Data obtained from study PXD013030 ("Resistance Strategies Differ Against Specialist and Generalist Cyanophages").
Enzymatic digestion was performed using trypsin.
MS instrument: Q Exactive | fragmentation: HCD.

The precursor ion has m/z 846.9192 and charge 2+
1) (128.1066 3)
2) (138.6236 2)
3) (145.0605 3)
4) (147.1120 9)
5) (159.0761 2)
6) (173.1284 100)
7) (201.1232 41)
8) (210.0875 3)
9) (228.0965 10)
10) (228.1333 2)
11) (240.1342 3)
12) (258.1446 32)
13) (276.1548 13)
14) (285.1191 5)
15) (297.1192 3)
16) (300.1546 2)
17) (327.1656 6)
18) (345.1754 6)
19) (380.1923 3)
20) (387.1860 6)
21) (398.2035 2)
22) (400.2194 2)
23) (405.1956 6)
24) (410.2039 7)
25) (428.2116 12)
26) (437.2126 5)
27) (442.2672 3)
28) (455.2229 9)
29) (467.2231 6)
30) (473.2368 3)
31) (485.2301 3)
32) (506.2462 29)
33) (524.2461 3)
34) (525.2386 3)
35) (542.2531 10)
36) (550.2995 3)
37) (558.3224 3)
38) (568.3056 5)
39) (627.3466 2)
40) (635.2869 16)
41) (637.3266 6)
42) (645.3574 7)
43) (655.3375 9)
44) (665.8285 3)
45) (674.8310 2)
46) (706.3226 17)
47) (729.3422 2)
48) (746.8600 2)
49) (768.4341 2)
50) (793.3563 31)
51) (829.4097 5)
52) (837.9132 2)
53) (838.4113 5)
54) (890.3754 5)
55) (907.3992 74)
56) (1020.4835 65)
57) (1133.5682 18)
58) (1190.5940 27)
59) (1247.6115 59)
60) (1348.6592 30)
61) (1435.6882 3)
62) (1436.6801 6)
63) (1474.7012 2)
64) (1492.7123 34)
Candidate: SIGSTGGLLNSAETEEK
Assignment confidence: very strong
Lower-ranked matches: n/a
Mods: none; Formula: C69H117N19O30; Backbone bonds with an ion: 15 of 16; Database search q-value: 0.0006; Precursor neutral mass: 1691.824 Da; Specificity: one end was not made by the enzyme
Annotated peaks:
1) (128.1066 3) n/a
2) (138.6236 2) n/a
3) (145.0605 3) GS internal
4) (147.1120 9) y1
5) (159.0761 2) TG internal
6) (173.1284 100) a2
7) (201.1232 41) b2
8) (210.0875 3) n/a
9) (228.0965 10) n/a
10) (228.1333 2) LN internal
11) (240.1342 3) b3-H2O
12) (258.1446 32) b3
13) (276.1548 13) y2
14) (285.1191 5) n/a
15) (297.1192 3) n/a
16) (300.1546 2) n/a
17) (327.1656 6) b4-H2O
18) (345.1754 6) b4
19) (380.1923 3) n/a
20) (387.1860 6) y3-H2O
21) (398.2035 2) n/a
22) (400.2194 2) n/a
23) (405.1956 6) y3
24) (410.2039 7) n/a
25) (428.2116 12) b5-H2O
26) (437.2126 5) n/a
27) (442.2672 3) n/a
28) (455.2229 9) n/a
29) (467.2231 6) n/a
30) (473.2368 3) n/a
31) (485.2301 3) b6-H2O
32) (506.2462 29) y4
33) (524.2461 3) n/a
34) (525.2386 3) n/a
35) (542.2531 10) b7-H2O
36) (550.2995 3) n/a
37) (558.3224 3) n/a
38) (568.3056 5) n/a
39) (627.3466 2) n/a
40) (635.2869 16) y5
41) (637.3266 6) n/a
42) (645.3574 7) n/a
43) (655.3375 9) b8-H2O
44) (665.8285 3) y13-H2O^2
45) (674.8310 2) y13^2
46) (706.3226 17) y6
47) (729.3422 2) n/a
48) (746.8600 2) y15^2
49) (768.4341 2) n/a
50) (793.3563 31) y7
51) (829.4097 5) n/a
52) (837.9132 2) precursor-H2O^2
53) (838.4113 5) precursor-NH3^2
54) (890.3754 5) y8-NH3
55) (907.3992 74) y8
56) (1020.4835 65) y9
57) (1133.5682 18) y10
58) (1190.5940 27) y11
59) (1247.6115 59) y12
60) (1348.6592 30) y13
61) (1435.6882 3) y14
62) (1436.6801 6) n/a
63) (1474.7012 2) y15-H2O
64) (1492.7123 34) y15